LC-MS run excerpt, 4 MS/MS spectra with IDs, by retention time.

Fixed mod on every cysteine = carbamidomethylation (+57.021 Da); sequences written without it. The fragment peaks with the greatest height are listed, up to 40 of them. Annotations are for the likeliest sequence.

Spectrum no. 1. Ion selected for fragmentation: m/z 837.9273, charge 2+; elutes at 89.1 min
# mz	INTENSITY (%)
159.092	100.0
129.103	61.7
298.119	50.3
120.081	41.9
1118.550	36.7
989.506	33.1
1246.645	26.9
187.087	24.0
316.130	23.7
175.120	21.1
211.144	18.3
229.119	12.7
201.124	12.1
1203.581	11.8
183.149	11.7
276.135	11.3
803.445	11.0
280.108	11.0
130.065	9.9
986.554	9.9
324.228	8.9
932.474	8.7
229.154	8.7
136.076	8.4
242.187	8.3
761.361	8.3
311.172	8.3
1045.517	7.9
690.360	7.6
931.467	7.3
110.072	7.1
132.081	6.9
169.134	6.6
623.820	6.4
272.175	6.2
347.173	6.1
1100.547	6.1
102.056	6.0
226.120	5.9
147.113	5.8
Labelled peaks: 175.120 = y1 +R, 690.360 = y5, 803.445 = y6 +L, 989.506 = y8 +GE, 1118.550 = y9 +E, 1246.645 = y10 +K, 316.130 = b2 +(ac)-SW, 1100.547 = y9-H2O, 298.119 = b2-H2O, 102.056 = a1, 201.124 = internal LS, 242.187 = internal IK, 159.092 = imm(W)
Potential peptides:
1. (ac)-SWIKEGELSLWER - firm
Formula: C77H115N19O23 | Theoretical neutral mass: 1673.8413 Da | Organism: Homo sapiens

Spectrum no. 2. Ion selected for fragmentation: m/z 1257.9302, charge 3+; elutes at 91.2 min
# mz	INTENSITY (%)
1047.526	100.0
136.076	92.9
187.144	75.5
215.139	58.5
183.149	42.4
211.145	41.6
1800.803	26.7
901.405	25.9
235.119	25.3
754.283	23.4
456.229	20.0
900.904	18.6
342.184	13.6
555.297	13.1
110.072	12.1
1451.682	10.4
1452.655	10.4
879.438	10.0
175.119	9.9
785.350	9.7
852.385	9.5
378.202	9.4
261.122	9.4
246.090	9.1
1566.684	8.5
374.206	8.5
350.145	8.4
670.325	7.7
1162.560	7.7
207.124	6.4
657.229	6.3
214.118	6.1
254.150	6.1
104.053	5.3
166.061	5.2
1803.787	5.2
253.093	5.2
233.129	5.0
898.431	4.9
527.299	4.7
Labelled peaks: 175.119 = y1 +R, 879.438 = y8, 1451.682 = y14, 1566.684 = y15 +D, 852.385 = y16^2 +H, 1800.803 = y17 +P, 900.904 = y17^2, 215.139 = b2 +TL, 378.202 = b3 +Y, 1047.526 = b9, 1162.560 = b10 +D, 187.144 = a2, 183.149 = internal PL-CO, 207.124 = internal PH-CO, 211.145 = internal PL, 214.118 = internal NV, 233.129 = internal YP-CO, 235.119 = internal PH, 246.090 = internal MN, 253.093 = internal HD, 261.122 = internal YP, 342.184 = internal PLM, 350.145 = internal PHD, 374.206 = internal LYP, 456.229 = internal PLMN, 555.297 = internal PLMNV, 670.325 = internal PLMNVD, 104.053 = imm(M), 110.072 = imm(H), 136.076 = imm(Y), 901.405 = y17^2 M+1
Potential peptides:
1. TLYPLMNVDDLYGTLYVPHDGTMDPAGTCTTLAR - good
Formula: C165H255N41O54S3 | Theoretical neutral mass: 3770.7630 Da | Organism: Homo sapiens

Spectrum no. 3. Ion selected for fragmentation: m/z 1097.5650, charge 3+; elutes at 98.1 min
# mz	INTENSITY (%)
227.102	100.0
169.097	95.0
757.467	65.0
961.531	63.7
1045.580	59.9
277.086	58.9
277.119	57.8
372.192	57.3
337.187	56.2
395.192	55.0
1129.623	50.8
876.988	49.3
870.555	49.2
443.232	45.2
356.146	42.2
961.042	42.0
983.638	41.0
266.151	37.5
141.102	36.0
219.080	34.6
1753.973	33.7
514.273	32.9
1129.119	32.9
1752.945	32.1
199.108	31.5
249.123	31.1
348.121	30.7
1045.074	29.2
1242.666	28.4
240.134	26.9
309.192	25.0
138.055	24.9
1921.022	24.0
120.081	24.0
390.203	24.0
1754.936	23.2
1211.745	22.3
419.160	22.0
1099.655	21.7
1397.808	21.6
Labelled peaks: 757.467 = y7, 870.555 = y8 +L, 983.638 = y9 +I, 1211.745 = y11 +LD, 1397.808 = y12 +W, 1752.945 = y15 +PEE, 876.988 = y15^2, 1921.022 = y17 +PA, 961.042 = y17^2, 1045.074 = y19^2 +PA, 1129.119 = y21^2 +PA, 277.119 = b2 +EF, 390.203 = b3 +L, 372.192 = b3-H2O, 443.232 = b4-H2O, 514.273 = b5-H2O, 249.123 = a2, 141.102 = internal PA-CO, 169.097 = internal PA, 199.108 = internal EP-CO, 219.080 = internal AM(ox), 227.102 = internal EP, 240.134 = internal APA, 266.151 = internal PAP, 277.086 = internal M(ox)E, 337.187 = internal PAPA, 348.121 = internal AM(ox)E, 356.146 = internal EPE, 395.192 = internal PEPA, 419.160 = internal AAM(ox)E, 120.081 = imm(F), 1045.580 = y19^2 M+1, 1129.623 = y21^2 M+1
Potential peptides:
1. EFLAAM(ox)EPEPAPAPAPEEWLDILGNGLLRK - good
Formula: C150H232N36O45S | Theoretical neutral mass: 3289.6693 Da | Organism: Homo sapiens

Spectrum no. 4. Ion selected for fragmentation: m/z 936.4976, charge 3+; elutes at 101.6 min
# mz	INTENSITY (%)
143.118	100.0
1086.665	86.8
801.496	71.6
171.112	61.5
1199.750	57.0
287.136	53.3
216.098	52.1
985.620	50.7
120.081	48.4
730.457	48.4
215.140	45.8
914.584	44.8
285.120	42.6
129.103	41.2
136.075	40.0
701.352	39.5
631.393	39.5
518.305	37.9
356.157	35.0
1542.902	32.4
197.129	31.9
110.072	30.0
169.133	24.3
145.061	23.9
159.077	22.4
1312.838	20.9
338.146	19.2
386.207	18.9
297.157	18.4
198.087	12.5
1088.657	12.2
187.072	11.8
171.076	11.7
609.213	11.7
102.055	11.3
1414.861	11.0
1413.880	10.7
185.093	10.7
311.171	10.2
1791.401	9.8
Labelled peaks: 518.305 = y4, 631.393 = y5 +I, 730.457 = y6 +V, 801.496 = y7 +A, 914.584 = y8 +I, 985.620 = y9 +A, 1086.665 = y10 +T, 1199.750 = y11 +L, 1312.838 = y12 +L, 1413.880 = y13 +T, 1542.902 = y14 +E, 171.112 = b2 +AV, 386.207 = b5 +SGA, 297.157 = b4-H2O, 143.118 = a2, 145.061 = internal SG, 159.077 = internal AS, 187.072 = internal DA, 197.129 = internal TL-H2O, 198.087 = internal QS-H2O, 215.140 = internal TL, 216.098 = internal QS, 287.136 = internal GASA, 102.055 = imm(E), 136.075 = imm(Y)
Potential peptides:
1. AVSGASAGDYSDAIETLLTAIAVIKQSR - good
Formula: C121H203N33O43 | Theoretical neutral mass: 2806.4713 Da | Organism: Homo sapiens

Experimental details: Material from Homo sapiens was analysed. The study characterises protein phosphorylation changes in human primary macrophages infected with influenza A virus (H3N2 Udorn) for 6 hours, compared with uninfected cells. Digested lysates were fractionated by strong cation exchange, and the fractions were phosphopeptide-enriched and analysed by LC-MS/MS. HEPES/NP-40 lysis, reduction, alkylation, in-solution trypsin digestion, C18 desalting, SCX fractionation, Fe-IMAC phosphopeptide enrichment; EASY-nLC C18 nano-LC on a Q Exactive, positive-mode DDA top-10 HCD, 110 min gradient. Experimental condition: material: primary macrophages; treatment: uninfected; time: 6 h; extract: phosphopeptide enrichment (iron affinity); method: Q Exactive positive DDA top10 HCD, 110 min gradient. Protein cleavage by trypsin. Ions fragmented via HCD.